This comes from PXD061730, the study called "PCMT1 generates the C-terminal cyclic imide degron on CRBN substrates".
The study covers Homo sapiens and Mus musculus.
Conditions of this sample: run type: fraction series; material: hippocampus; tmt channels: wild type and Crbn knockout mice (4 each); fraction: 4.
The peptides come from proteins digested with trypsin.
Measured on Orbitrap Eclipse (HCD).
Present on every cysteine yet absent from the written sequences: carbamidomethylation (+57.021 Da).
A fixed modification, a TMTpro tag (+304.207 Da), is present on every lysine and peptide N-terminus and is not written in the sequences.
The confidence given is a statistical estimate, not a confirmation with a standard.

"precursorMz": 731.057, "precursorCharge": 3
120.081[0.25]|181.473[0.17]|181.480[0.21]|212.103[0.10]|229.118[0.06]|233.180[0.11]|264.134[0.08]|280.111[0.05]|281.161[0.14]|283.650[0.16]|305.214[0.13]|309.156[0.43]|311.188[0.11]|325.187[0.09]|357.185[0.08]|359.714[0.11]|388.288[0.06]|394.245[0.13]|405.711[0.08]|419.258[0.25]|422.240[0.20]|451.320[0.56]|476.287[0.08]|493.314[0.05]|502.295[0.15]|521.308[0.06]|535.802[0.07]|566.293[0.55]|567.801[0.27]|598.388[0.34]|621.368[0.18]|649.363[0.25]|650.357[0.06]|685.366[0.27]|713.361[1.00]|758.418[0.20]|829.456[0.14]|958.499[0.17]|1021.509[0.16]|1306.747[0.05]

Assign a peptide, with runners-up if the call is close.
NM(+15.99)FPPNLVEACFK 99%

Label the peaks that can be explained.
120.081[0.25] imm F|181.473[0.17] unknown|181.480[0.21] unknown|212.103[0.10] internal PN|229.118[0.06] internal VE|233.180[0.11] unknown|264.134[0.08] unknown|280.111[0.05] unknown|281.161[0.14] unknown|283.650[0.16] unknown|305.214[0.13] tag ion|309.156[0.43] internal PPN|311.188[0.11] unknown|325.187[0.09] internal PNL|357.185[0.08] unknown|359.714[0.11] unknown|388.288[0.06] unknown|394.245[0.13] unknown|405.711[0.08] unknown|419.258[0.25] b1|422.240[0.20] internal PPNL|451.320[0.56] y1|476.287[0.08] unknown|493.314[0.05] unknown|502.295[0.15] b2-CH4SO|521.308[0.06] internal PPNLV|535.802[0.07] unknown|566.293[0.55] b2|567.801[0.27] unknown|598.388[0.34] y2|621.368[0.18] unknown|649.363[0.25] b3-CH4SO|650.357[0.06] unknown|685.366[0.27] a3|713.361[1.00] b3|758.418[0.20] y3|829.456[0.14] y4|958.499[0.17] y5|1021.509[0.16] b6|1306.747[0.05] unknown

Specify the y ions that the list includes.
y1, y2, y3, y4 and y5.

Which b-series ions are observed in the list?
b1, b2, b3 and b6.

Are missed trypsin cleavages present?
No site was missed.

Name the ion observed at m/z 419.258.
Assignment for m/z 419.258: b1, i.e. the first residue (N), charge 1+.